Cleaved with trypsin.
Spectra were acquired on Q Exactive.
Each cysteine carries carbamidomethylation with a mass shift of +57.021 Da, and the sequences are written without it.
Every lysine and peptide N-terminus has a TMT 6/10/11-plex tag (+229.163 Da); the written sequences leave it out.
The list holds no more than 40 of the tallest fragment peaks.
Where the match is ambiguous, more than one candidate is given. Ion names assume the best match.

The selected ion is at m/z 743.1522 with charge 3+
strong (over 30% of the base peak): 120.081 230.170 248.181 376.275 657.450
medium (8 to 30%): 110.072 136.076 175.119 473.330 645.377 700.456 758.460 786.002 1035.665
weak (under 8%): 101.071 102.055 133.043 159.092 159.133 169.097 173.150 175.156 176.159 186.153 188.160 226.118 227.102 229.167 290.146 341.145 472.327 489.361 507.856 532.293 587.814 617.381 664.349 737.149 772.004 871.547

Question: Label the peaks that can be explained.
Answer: y1 (376.275), y2 (489.361), y4 (657.450), y5^2+ (507.856), b4 (532.293), b5 (645.377), b6 (758.460), b7 (871.547), b12^2+ (786.002), a5 (617.381), precursor-H2O^3+ (737.149), intact tag (230.170)

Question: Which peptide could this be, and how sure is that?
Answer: GSTGLIIGTALKPALK
Conf.: 99%

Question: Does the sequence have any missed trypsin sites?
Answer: No, none.

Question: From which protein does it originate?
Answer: Apolipoprotein F (APOF, A0ABZ3NNH3), residues 258 to 273.